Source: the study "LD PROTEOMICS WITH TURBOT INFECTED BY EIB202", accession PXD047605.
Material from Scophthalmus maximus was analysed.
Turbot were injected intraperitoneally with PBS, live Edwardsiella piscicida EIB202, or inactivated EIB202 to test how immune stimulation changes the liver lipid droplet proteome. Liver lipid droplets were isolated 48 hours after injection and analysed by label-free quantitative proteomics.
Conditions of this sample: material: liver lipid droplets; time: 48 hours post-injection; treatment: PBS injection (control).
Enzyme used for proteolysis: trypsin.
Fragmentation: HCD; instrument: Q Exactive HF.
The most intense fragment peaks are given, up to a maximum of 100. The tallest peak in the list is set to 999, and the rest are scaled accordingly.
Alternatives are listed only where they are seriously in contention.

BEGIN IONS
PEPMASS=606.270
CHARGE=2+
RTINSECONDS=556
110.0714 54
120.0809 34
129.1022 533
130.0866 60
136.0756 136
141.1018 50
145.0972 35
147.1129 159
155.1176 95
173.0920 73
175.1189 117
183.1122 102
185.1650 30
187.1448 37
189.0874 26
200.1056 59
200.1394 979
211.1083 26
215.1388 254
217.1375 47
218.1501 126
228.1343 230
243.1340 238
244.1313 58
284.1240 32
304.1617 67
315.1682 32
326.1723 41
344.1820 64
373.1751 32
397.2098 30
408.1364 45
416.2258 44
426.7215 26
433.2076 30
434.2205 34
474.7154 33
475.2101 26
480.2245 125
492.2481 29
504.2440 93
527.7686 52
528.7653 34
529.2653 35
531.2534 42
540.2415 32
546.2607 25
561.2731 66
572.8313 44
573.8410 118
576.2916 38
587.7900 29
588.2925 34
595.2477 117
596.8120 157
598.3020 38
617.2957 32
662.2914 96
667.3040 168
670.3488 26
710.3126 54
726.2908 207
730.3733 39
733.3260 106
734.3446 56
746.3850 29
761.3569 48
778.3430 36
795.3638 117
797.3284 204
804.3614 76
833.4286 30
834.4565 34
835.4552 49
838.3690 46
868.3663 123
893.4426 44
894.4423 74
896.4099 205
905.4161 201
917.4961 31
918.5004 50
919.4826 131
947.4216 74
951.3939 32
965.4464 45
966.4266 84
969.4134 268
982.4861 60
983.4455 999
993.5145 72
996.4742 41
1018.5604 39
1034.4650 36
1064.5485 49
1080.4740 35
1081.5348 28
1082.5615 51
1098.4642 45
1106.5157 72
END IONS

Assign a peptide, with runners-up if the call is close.
IETAAMDGTM(+15.99)R
Conf.: 90%
Other possibilities: none in contention

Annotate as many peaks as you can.
y9 = 969.4134; a2 = 215.1388; b2 = 243.1340; y6 = 726.2908; y7 = 797.3284; y9-CH4SO = 905.4161; y4 = 480.2245; y8 = 868.3663; y5 = 595.2477; y1 = 175.1189; y7-CH4SO = 733.3260; y6-CH4SO = 662.2914; y8-CH4SO = 804.3614; b3 = 344.1820; y10 = 1098.4642; y4-CH4SO = 416.2258; y5-CH4SO = 531.2534; b3-H2O = 326.1723; b6 = 617.2957; y9-H2O = 951.3939; b4-H2O = 397.2098
Apparently also in the isolation window: NISTQYAEER (2+, m/z 605.79): b2 = 228.1343; y2 = 304.1617; b3 = 315.1682; y3 = 433.2076; y4 = 504.2440; y5 = 667.3040; y6 = 795.3638; y7 = 896.4099; y8 = 983.4455